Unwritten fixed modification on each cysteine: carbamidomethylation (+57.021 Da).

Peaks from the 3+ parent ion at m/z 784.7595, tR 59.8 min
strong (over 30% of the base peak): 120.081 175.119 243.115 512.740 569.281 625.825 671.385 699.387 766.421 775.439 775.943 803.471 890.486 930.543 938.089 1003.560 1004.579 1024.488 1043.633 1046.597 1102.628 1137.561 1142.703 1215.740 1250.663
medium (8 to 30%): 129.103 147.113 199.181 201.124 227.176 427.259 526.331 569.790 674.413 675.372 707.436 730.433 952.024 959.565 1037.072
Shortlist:
#1 MATRGFSCLLLVISEIDLSVK (90%)
Intensity explained: 53%
Cleavages seen: 7 of 20
Measured neutral mass: 2351.257 Da
Fragment assignments: 120.081 (imm F); 129.103 (y(1)-H2O); 147.113 (y(1)); 199.181 (internal-LL-CO); 201.124 (internal-IS); 227.176 (internal-LL); 512.740 (b(9)(2+)); 569.281 (b(10)(2+)); 625.825 (b(11)(2+)); 674.413 (y(6)); 766.421 (b(14)-H2O(2+)); 890.486 (y(8)); 1003.560 (y(9)); 1024.488 (b(9)); 1102.628 (y(10)); 1137.561 (b(10)); 1215.740 (y(11)); 1250.663 (b(11))

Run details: Sample details: run type: standard. Method used for fragmentation: HCD. The sample consists of synthetic peptides.